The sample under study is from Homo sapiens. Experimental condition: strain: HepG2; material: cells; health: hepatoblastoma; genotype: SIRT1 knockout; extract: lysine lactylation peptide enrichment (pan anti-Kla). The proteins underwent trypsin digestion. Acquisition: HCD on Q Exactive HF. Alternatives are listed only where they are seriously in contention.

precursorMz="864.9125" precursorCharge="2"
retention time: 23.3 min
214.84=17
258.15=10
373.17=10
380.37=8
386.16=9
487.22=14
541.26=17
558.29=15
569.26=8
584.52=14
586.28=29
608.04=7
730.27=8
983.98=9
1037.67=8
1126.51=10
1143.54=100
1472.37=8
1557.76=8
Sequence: K(+72.02)GDNVPQVNGENTER
P(correct): 0.40
Precursor neutral mass: 1727.810 Da
Fragment assignments: b2 (258.15); b3 (373.17); GDNV internal (386.16); b4 (487.22); b10++ (541.26); a5 (558.29); b5-NH3 (569.26); b5 (586.28); y10-NH3 (1126.51); y10 (1143.54)